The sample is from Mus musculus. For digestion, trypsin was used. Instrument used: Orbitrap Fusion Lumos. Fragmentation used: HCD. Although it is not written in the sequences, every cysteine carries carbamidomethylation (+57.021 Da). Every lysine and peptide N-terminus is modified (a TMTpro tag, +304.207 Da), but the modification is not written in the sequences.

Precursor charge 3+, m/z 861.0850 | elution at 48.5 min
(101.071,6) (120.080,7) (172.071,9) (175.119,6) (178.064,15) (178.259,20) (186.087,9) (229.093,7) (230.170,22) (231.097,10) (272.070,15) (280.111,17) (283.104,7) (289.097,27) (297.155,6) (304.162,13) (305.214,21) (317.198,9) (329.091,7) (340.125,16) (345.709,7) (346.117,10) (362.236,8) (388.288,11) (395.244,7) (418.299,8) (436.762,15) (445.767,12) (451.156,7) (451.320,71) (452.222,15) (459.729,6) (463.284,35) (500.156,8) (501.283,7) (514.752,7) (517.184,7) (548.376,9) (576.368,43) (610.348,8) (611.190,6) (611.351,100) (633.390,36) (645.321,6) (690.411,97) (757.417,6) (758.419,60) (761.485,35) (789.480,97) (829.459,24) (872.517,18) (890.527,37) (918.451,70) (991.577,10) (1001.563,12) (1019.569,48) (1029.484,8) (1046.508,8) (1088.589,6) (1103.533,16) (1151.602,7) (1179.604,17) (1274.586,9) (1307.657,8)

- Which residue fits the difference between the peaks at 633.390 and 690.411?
  A residue mass of 57.021, that of glycine (G), matches the observed gap of 57.021.

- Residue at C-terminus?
  K, lysine.

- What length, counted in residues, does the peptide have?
  Peptide length = 18 residues.

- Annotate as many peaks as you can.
    451.320 y1 +K
  611.351 y2 +C
  758.419 y3 +F
  918.451 y4 +C
  459.729 y4^2+
  1046.508 y5 +Q
  1103.533 y6 +G
  1274.586 y8 +GN
  362.236 b1 +G
  463.284 b2 +T
  576.368 b3 +L
  633.390 b4 +G
  690.411 b5 +G
  789.480 b6 +V
  890.527 b7 +T
  1019.569 b8 +E
  1179.604 b9 +C
  1307.657 b10 +Q
  1029.484 y5-NH3
  872.517 b7-H2O
  1001.563 b8-H2O
  548.376 a3
  761.485 a6
  991.577 a8
  1151.602 a9
  172.071 int. GN
  186.087 int. QG
  229.093 int. GNG
  231.097 int. TE
  289.097 int. CQ
  346.117 int. CQG
  101.071 imm(Q)
  120.080 imm(F)
  305.214 whole tag

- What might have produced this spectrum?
  1) GTLGGVTECQGNGQCFCK [99%]

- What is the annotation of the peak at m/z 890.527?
  It is b7 at m/z 890.527: the first 7 residues (GTLGGVT), charge 1+.

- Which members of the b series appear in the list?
  b1, b2, b3, b4, b5, b6, b7, b8, b9 and b10.

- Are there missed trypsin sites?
  None.